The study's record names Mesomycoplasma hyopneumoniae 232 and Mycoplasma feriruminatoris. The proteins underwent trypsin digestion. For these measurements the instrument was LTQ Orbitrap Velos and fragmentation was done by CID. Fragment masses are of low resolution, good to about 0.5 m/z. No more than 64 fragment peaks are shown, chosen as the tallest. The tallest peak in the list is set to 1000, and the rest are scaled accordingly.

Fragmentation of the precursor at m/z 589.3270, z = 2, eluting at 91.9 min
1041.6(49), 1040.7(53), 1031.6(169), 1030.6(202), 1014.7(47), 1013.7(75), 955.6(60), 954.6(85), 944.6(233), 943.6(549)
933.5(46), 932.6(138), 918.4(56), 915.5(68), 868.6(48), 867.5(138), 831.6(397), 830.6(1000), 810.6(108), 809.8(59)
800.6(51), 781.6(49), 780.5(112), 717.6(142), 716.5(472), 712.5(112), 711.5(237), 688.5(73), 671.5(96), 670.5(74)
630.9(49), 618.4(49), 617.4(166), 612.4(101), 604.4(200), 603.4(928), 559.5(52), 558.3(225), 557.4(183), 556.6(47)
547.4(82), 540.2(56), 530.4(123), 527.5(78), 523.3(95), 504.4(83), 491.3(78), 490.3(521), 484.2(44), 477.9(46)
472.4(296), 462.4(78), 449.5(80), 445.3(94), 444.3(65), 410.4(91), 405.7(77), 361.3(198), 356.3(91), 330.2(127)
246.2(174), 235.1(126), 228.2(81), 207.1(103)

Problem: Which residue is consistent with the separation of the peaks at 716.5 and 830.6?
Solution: Observed difference: 114.1. Matching residue: asparagine (N). Residue mass: 114.0.

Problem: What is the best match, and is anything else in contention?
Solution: FSINLLEDVK
Confidence in the match: firm, 99%

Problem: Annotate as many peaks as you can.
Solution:
830.6,y7
603.4,y5
943.6,y8
490.3,y4
716.5,y6
831.6,y7 isotope
944.6,y8 isotope
558.3,b5-17
1030.6,y9
604.4,y5 isotope
361.3,y3
557.4,b5-18
246.2,y2
1031.6,b9
717.6,y6 isotope
932.6,b8
330.2,b3-18
235.1,b2
207.1,a2
671.5,b6-17
445.3,b4-17
547.4,a5
228.2,y2-18
491.3,y4 isotope
462.4,b4
670.5,b6-18
688.5,b6
915.5,b8-17
444.3,b4-18
559.5,b5-17 isotope
800.6,b7-17
933.5,b8 isotope

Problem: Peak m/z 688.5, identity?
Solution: m/z 688.5, ion b6, the first 6 residues (FSINLL), charge 1+.

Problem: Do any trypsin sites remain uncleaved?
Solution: Count: 0.